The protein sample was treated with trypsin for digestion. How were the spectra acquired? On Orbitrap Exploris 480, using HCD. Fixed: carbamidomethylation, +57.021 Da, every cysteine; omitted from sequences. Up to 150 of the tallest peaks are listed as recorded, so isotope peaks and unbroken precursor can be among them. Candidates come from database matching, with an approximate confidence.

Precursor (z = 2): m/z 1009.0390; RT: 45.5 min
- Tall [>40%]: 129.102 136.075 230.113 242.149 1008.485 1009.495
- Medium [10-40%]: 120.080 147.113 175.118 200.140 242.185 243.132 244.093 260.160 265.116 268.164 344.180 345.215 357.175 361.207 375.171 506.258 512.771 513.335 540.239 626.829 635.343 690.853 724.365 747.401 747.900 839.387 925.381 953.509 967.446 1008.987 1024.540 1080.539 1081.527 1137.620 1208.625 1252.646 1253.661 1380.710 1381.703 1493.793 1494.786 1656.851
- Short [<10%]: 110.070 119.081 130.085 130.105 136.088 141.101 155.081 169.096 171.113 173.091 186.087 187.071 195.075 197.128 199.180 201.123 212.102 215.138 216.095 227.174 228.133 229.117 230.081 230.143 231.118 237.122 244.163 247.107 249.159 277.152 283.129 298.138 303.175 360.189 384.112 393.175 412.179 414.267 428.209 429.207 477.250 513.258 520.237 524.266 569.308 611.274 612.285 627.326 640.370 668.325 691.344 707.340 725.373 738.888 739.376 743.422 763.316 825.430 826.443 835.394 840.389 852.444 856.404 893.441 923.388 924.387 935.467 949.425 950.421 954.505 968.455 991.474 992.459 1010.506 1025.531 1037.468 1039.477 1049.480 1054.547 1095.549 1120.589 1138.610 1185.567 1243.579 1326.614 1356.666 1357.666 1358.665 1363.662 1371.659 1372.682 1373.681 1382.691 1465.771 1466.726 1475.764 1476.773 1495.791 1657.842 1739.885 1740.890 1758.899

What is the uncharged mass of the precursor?
By the relation M = (m/z − 1.00728) × 2, M is 2016.063 Da.

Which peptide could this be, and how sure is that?
ATLKPEGQQALDQLYTQL
Assignment confidence: 99%
Also possible: nothing close

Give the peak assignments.
260.16: y2, 361.21: y3, 524.27: y4, 173.09: b2, 414.27: b4, 640.37: b6, 825.43: b8, 953.51: b9, 477.25: b9++, 1024.54: b10, 512.77: b10++, 1137.62: b11, 569.31: b11++, 1252.65: b12, 626.83: b12++, 1380.71: b13, 690.85: b13++, 1493.79: b14, 747.40: b14++, 1656.85: b15, 242.15: y2-H2O, 243.13: y2-NH3, 344.18: y3-NH3, 506.26: y4-H2O, 155.08: b2-H2O, 268.16: b3-H2O, 1120.59: b11-NH3, 1363.66: b13-NH3, 1475.76: b14-H2O, 1476.77: b14-NH3, 738.89: b14-NH3++, 1739.89: b16-H2O, 1740.89: b16-NH3, 357.18: int. LDQ, 393.18: int. YTQ, 412.18: int. PEGQ, 428.21: int. QALD, 520.24: int. DQLY, 540.24: int. PEGQQ, 611.27: int. PEGQQA, 136.08: imm(Y), 627.33: b12++ isotope, 747.90: b14++ isotope, 954.51: b9 isotope, 1381.70: b13 isotope, 1494.79: b14 isotope, 1495.79: b14 2nd isotope, 1657.84: b15 isotope

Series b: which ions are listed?
b2, b4, b6, b8, b9, b10, b11, b12, b13, b14 and b15.